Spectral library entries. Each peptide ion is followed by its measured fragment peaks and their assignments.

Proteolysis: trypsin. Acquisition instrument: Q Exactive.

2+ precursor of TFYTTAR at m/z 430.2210
mz 101.069 intensity 20
mz 102.056 intensity 18
mz 110.072 intensity 9
mz 120.081 intensity 50 F immonium
mz 127.051 intensity 24
mz 129.103 intensity 27
mz 130.087 intensity 20
mz 136.076 intensity 27 Y immonium
mz 145.061 intensity 10
mz 147.113 intensity 19
mz 158.094 intensity 11 y1-NH3+
mz 175.120 intensity 25 y1+
mz 177.102 intensity 7
mz 186.124 intensity 5
mz 197.129 intensity 6
mz 199.071 intensity 5
mz 204.135 intensity 19
mz 213.160 intensity 5
mz 215.140 intensity 5
mz 221.129 intensity 100 a2+
mz 229.131 intensity 8 y2-NH3+
mz 233.125 intensity 8
mz 249.125 intensity 7 b2+
mz 256.093 intensity 10
mz 275.172 intensity 27
mz 288.204 intensity 7
mz 294.182 intensity 7
mz 330.180 intensity 5 y3-NH3+
mz 347.205 intensity 6 y3+
mz 348.157 intensity 7
mz 351.207 intensity 14
mz 374.241 intensity 17
mz 448.254 intensity 26 y4+
mz 473.309 intensity 12
mz 567.292 intensity 6
mz 586.390 intensity 7
mz 593.304 intensity 5 y5-H2O+
mz 594.290 intensity 7 y5-NH3+
mz 611.317 intensity 65 y5+
mz 758.383 intensity 6 y6+
Est. probability: 99%